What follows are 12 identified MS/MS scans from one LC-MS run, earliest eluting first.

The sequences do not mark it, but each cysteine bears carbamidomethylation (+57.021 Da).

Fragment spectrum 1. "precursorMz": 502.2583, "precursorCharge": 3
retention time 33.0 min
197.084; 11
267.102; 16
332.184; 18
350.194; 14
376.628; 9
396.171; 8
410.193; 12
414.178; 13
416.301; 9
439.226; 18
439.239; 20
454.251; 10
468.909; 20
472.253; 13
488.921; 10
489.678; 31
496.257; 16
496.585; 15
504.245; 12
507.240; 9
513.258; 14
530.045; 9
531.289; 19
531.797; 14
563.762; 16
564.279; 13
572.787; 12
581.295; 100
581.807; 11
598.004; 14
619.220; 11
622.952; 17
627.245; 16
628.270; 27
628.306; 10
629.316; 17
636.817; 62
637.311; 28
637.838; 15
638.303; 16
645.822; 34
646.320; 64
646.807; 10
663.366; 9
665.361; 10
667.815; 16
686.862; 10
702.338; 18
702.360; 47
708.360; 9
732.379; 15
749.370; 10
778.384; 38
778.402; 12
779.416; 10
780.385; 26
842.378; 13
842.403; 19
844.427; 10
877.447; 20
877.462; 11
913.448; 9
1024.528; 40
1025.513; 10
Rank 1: TIEHFVDSCLRK
Confidence in the match: 0.99
Chemical formula: C65H105N19O20S
Fragment assignments: 332.184 (y5²⁺), 414.178 (int. EHF), 416.301 (y3), 439.226 (y7²⁺), 496.257 (p-H2O³⁺), 496.585 (p-NH3³⁺), 504.245 (y8-NH3²⁺), 572.787 (y9-NH3²⁺), 581.295 (y9²⁺), 628.306 (b5), 636.817 (y10-H2O²⁺), 637.311 (y10-NH3²⁺), 645.822 (y10²⁺), 663.366 (y5), 702.360 (y11²⁺), 778.384 (y6), 842.403 (b7), 877.462 (y7), 1024.528 (y8)

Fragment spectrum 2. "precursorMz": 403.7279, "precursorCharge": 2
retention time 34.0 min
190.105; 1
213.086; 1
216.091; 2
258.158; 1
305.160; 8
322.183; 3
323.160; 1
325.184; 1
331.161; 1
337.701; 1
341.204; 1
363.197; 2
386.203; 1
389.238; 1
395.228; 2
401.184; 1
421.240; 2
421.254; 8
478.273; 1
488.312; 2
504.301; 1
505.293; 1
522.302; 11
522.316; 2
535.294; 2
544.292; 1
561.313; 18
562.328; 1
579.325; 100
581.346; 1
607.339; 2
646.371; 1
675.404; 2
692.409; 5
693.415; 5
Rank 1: GGIGTVFR
Confidence in the match: 0.99
Chemical formula: C36H59N11O10
Fragment assignments: 305.160 (y2-NH3), 322.183 (y2), 337.701 (y6-H2O²⁺), 386.203 (b5), 421.254 (y3), 522.302 (y4), 561.313 (y5-H2O), 579.325 (y5), 692.409 (y6)

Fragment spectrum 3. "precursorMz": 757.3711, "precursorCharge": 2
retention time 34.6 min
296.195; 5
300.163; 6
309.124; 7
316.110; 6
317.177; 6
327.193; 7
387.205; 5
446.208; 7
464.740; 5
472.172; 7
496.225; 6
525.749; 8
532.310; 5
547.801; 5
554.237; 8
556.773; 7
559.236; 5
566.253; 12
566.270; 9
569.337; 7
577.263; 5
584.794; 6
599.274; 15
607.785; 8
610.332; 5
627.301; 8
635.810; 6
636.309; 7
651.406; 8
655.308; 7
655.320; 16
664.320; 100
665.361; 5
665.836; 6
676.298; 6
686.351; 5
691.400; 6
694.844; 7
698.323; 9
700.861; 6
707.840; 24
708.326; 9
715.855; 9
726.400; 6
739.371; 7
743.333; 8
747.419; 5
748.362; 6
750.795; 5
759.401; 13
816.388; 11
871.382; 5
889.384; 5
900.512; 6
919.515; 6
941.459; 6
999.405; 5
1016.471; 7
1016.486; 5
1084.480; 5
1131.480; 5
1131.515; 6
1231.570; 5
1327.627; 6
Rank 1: VSPVDGGYKFEGMK
Confidence in the match: 0.90
Chemical formula: C68H104N16O21S
Fragment assignments: 446.208 (y4-H2O), 566.253 (y10²⁺), 655.320 (y12-H2O²⁺), 664.320 (y12²⁺), 707.840 (y13²⁺), 739.371 (y6), 748.362 (p-H2O²⁺), 941.459 (y8-H2O), 1016.486 (y9), 1131.515 (y10), 1327.627 (y12)

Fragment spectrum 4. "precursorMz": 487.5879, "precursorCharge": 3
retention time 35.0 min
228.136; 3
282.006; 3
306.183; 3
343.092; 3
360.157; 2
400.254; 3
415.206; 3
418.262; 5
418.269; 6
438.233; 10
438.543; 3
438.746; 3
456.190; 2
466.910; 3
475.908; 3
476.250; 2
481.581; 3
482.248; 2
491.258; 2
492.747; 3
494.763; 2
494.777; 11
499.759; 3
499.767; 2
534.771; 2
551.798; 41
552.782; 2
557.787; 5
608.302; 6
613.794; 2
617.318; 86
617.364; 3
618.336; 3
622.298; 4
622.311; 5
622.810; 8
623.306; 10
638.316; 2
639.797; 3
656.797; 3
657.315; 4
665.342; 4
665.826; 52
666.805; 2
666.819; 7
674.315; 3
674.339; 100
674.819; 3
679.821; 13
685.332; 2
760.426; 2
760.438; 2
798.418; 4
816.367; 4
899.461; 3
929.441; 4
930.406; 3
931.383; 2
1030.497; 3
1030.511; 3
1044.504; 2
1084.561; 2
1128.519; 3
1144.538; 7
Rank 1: LNMNIDRADITGK
Confidence in the match: 0.99
Chemical formula: C60H105N19O21S
Fragment assignments: 228.136 (b2), 400.254 (y4-H2O), 418.269 (y4), 438.233 (y8²⁺), 456.190 (b4-NH3), 481.581 (p-H2O³⁺), 494.777 (y9²⁺), 551.798 (y10²⁺), 617.318 (y11²⁺), 665.342 (y12-H2O²⁺), 665.826 (y12-NH3²⁺), 674.339 (y12²⁺), 760.426 (y7)

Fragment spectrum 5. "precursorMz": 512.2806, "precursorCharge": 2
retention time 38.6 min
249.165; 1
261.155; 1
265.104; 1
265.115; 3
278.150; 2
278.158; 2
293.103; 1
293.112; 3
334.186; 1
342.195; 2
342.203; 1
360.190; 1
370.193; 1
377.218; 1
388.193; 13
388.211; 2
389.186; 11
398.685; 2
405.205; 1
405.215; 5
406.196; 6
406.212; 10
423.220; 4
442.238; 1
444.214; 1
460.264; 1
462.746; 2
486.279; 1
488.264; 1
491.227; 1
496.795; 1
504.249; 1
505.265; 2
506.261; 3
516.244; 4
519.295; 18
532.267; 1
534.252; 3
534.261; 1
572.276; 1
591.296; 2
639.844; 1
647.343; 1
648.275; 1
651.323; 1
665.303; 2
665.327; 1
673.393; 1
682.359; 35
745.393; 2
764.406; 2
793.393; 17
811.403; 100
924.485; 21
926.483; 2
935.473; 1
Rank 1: VIEYLQMK
Confidence in the match: 0.99
Chemical formula: C47H78N10O13S
Fragment assignments: 278.150 (y2), 293.112 (int. EY), 342.203 (b3), 389.186 (y3-NH3), 405.215 (int. YLQ), 406.196 (int. IEY), 406.212 (y3), 462.746 (y7²⁺), 505.265 (b4), 519.295 (y4), 534.252 (int. EYLQ), 665.327 (y5-NH3), 682.359 (y5), 793.393 (y6-H2O), 811.403 (y6), 924.485 (y7)

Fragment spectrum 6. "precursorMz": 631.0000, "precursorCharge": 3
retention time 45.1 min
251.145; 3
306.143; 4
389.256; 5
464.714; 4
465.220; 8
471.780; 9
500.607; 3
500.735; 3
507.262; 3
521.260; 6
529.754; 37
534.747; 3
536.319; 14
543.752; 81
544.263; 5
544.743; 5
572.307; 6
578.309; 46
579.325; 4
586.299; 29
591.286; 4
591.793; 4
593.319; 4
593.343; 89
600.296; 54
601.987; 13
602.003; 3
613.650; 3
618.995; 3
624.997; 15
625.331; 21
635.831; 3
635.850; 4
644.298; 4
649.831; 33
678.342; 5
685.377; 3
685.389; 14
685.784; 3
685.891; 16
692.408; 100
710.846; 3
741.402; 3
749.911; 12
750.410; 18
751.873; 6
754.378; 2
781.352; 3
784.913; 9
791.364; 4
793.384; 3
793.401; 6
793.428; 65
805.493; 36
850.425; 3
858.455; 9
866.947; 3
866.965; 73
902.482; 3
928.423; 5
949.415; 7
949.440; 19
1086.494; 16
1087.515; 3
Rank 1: SAFSEVRGDHLVGFTLR
Confidence in the match: 0.99
Chemical formula: C84H131N25O25
Fragment assignments: 306.143 (b3), 389.256 (y3), 471.780 (y8²⁺), 534.747 (b10-H2O²⁺), 536.319 (y4), 543.752 (b10²⁺), 578.309 (y15³⁺), 591.286 (b11-H2O²⁺), 591.793 (b11-H2O²⁺ 13C), 593.343 (y5), 600.296 (b11²⁺), 601.987 (y16³⁺), 624.997 (p-H2O³⁺), 625.331 (p-NH3³⁺), 635.850 (y11²⁺), 649.831 (b12²⁺), 678.342 (b13²⁺), 685.389 (y12²⁺), 685.891 (y12²⁺ 13C), 692.408 (y6), 741.402 (y13-NH3²⁺), 749.911 (y13²⁺), 750.410 (y13²⁺ 13C), 751.873 (b14²⁺), 784.913 (y14-NH3²⁺), 793.384 (b15-H2O²⁺), 793.428 (y14²⁺), 805.493 (y7), 850.425 (b16-NH3²⁺), 858.455 (y15-NH3²⁺), 866.965 (y15²⁺), 902.482 (y16²⁺), 949.440 (b9), 1086.494 (b10)

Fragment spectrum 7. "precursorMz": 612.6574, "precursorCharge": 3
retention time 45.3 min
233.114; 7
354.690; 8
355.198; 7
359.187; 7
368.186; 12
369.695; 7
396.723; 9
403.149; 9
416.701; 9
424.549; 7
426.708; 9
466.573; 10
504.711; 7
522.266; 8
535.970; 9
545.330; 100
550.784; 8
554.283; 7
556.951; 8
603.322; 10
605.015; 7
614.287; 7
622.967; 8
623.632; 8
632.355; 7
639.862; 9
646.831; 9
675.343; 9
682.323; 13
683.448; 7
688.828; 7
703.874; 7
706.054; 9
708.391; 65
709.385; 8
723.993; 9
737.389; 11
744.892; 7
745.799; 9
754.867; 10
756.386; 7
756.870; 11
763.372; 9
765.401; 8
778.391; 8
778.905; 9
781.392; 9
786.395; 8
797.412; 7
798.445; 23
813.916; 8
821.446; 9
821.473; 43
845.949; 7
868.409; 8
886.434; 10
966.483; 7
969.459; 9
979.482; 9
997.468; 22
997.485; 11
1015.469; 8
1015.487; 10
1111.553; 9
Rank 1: ELTSHNVSFIYPTSLK
Confidence in the match: 0.90
Chemical formula: C84H130N20O26
Fragment assignments: 545.330 (y5), 682.323 (b6), 708.391 (y6), 763.372 (b7-H2O), 781.392 (b7), 797.412 (y14²⁺), 821.473 (y7), 868.409 (b8), 997.468 (b9-H2O), 1015.487 (b9), 1111.553 (b10-NH3)

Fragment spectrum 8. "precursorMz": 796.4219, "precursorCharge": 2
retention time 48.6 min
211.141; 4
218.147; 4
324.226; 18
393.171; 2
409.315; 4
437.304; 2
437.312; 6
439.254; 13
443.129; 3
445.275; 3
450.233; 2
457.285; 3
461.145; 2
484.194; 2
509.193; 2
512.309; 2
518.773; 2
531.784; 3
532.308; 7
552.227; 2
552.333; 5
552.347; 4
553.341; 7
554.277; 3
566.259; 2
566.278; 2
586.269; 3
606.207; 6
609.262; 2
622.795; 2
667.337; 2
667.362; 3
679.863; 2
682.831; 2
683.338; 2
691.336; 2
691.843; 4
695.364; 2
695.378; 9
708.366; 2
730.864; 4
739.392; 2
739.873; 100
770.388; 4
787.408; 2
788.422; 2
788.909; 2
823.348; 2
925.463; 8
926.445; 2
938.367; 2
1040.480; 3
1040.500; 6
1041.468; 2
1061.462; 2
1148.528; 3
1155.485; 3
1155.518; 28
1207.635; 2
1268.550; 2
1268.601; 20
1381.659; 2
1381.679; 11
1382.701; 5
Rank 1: IPLLDDETYSNLAK
Confidence in the match: 0.99
Chemical formula: C71H114N16O25
Fragment assignments: 211.141 (b2), 218.147 (y2), 324.226 (b3), 409.315 (a4), 437.312 (b4), 439.254 (int. PLLD), 445.275 (y4), 532.308 (y5), 552.333 (b5), 554.277 (int. PLLDD), 667.362 (b6), 682.831 (y12-NH3²⁺), 683.338 (y12-NH3²⁺ 13C), 691.336 (y12²⁺), 691.843 (y12²⁺ 13C), 695.378 (y6), 730.864 (y13-H2O²⁺), 739.873 (y13²⁺), 787.408 (p-H2O²⁺), 925.463 (y8), 1040.480 (y9), 1155.518 (y10), 1268.601 (y11), 1381.679 (y12)

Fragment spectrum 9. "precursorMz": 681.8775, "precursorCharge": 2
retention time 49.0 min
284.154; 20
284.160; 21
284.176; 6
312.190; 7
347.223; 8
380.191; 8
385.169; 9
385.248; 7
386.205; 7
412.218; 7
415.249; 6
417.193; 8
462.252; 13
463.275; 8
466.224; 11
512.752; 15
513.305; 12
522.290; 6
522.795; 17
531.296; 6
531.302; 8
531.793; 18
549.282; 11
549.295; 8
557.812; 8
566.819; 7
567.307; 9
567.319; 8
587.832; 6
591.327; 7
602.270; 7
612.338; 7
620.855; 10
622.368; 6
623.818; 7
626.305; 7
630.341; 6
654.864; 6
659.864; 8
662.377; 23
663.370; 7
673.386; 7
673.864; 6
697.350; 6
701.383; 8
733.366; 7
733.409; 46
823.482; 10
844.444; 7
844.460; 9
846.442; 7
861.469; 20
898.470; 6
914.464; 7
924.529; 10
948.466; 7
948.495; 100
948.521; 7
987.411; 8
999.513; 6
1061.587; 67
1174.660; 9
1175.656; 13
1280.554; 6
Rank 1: STILSQALSDSIK
Confidence in the match: 0.99
Chemical formula: C58H103N15O22
Fragment assignments: 284.160 (b3-H2O), 347.223 (y3), 415.249 (b4), 462.252 (y4), 522.290 (y10-H2O²⁺), 531.296 (y10²⁺), 549.282 (y5), 587.832 (y11²⁺), 612.338 (b6-H2O), 630.341 (b6), 662.377 (y6), 673.386 (a7), 701.383 (b7), 733.409 (y7), 844.444 (y8-NH3), 861.469 (y8), 948.495 (y9), 999.513 (b10-NH3), 1061.587 (y10), 1174.660 (y11), 1175.656 (y11 13C)

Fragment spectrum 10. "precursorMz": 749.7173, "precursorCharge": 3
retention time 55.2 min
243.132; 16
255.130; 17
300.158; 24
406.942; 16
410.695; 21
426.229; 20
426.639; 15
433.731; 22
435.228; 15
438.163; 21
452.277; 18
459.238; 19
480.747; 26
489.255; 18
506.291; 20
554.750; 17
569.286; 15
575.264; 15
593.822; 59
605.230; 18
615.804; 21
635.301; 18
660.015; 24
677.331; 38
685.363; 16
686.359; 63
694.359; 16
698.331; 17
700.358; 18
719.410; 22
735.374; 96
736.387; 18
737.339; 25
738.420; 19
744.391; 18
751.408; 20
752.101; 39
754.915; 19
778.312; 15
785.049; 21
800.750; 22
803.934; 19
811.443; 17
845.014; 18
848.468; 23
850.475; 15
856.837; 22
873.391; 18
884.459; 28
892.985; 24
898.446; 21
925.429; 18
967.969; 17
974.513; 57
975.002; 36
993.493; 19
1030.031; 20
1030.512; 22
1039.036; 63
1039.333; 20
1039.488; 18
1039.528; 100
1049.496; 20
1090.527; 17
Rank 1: AVEYYNAHLPQILGGMTLEK
Confidence in the match: 0.90
Chemical formula: C102H159N25O30S
Fragment assignments: 300.158 (b3), 593.822 (y11²⁺), 635.301 (b11-NH3²⁺), 700.358 (b12²⁺), 735.374 (y7), 811.443 (y15²⁺), 848.468 (y8), 884.459 (y16-NH3²⁺), 892.985 (y16²⁺), 974.513 (y17²⁺), 1030.031 (y18-H2O²⁺), 1030.512 (y18-NH3²⁺), 1039.036 (y18²⁺)

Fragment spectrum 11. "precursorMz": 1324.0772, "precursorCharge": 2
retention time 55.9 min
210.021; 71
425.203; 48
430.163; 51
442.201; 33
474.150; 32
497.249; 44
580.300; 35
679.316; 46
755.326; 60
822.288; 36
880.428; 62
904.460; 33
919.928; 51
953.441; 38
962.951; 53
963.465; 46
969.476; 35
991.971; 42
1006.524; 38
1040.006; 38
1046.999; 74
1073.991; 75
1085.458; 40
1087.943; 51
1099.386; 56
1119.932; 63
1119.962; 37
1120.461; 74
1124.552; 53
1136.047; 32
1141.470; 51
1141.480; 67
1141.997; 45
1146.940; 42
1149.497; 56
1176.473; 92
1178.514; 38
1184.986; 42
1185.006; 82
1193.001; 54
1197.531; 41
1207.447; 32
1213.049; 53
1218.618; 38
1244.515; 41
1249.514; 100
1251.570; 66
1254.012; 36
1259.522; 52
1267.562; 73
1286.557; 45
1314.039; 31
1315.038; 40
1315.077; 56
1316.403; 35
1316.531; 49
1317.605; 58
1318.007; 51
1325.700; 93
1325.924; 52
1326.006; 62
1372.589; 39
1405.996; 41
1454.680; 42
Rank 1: EYDVAREPGEEPVYEEEEMSFL
Confidence in the match: 0.90
Chemical formula: C116H167N25O44S
Fragment assignments: 497.249 (y4), 755.326 (y6), 1141.480 (b19²⁺), 1176.473 (y9), 1184.986 (b20²⁺), 1249.514 (b21-H2O²⁺), 1315.077 (p-H2O²⁺), 1372.589 (b12)

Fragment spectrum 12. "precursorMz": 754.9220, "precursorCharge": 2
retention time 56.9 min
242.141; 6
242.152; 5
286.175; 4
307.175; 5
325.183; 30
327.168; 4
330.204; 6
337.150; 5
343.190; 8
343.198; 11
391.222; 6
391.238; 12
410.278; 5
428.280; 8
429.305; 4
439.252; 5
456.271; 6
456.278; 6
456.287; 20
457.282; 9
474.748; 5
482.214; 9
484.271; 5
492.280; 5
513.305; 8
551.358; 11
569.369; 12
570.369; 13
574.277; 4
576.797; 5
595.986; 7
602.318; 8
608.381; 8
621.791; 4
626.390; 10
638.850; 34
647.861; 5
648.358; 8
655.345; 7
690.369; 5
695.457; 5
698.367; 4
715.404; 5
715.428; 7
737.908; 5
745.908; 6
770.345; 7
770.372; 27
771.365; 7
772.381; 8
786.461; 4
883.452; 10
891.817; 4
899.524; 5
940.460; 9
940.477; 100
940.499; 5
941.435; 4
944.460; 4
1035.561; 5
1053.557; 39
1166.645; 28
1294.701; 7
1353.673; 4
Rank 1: ITQLLGIDYTPFK
Confidence in the match: 0.99
Chemical formula: C72H113N15O20
Fragment assignments: 242.152 (int. QL), 325.183 (b3-H2O), 343.198 (b3), 391.238 (y3), 439.252 (b4-NH3), 456.278 (b4), 492.280 (y4), 551.358 (b5-H2O), 569.369 (b5), 608.381 (b6-H2O), 626.390 (b6), 638.850 (y11-H2O²⁺), 647.861 (y11²⁺), 655.345 (y5), 698.367 (y12²⁺), 745.908 (p-H2O²⁺), 770.372 (y6), 883.452 (y7), 940.477 (y8), 1035.561 (y9-H2O), 1053.557 (y9), 1166.645 (y10), 1294.701 (y11)

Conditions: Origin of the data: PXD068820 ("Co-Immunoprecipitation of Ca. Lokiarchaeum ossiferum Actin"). The analysed material came from Candidatus Lokiarchaeum ossiferum. Experimental condition: material: formaldehyde-crosslinked cell lysate; treatment: IgG beads (control); extract: immunoprecipitation, on-bead digest. Peptides were produced with trypsin as the protease. MS/MS acquired on timsTOF HT.